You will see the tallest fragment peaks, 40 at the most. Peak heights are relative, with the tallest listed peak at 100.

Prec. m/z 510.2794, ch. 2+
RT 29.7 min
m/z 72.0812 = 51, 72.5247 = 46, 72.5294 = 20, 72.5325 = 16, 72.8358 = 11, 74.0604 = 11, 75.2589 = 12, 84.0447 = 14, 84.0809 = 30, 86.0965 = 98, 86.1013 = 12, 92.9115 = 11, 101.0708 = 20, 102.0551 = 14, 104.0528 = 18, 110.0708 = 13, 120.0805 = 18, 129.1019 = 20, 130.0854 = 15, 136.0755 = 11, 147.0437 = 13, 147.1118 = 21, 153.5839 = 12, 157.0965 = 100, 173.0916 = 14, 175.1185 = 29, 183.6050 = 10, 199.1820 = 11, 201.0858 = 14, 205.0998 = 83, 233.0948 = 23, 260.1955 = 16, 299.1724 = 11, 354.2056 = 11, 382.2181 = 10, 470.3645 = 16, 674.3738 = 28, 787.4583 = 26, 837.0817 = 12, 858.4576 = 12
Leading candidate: TMLGQTQLK (confident)
PTMs: none | Molecular formula: C43H78N12O14S | Calculated monoisotopic mass: 1018.5481 Da | Neutral mass: 1018.544 Da | Order taken from the database: T1-M2, G4-Q7
Matched peaks:
- 147.1118: y1
- 260.1955: y2
- 674.3738: y6
- 787.4583: y7
- 233.0948: b2
- 129.1019: y1-H2O
- 130.0854: y1-NH3
- 74.0604: a1
- 205.0998: a2
- 84.0447: imm Q-NH3
- 84.0809: imm K-NH3
- 86.0965: imm L/I
- 101.0708: imm Q
- 104.0528: imm M

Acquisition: The sample was obtained from Nitrospira moscoviensis. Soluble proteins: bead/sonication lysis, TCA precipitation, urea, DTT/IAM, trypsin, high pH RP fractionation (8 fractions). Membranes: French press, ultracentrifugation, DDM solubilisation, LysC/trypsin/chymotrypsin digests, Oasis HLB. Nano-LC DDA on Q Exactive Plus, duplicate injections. Sample details: run type: fraction series; strain: M-1; genome: NZ_CP011801.1; material: cells; medium: NOB mineral salts medium with nitrite; setting: membrane bioreactor, steady state; extract: soluble protein fraction, high pH reversed-phase fractionated; fraction: high pH fraction 8. Proteins were proteolysed with trypsin.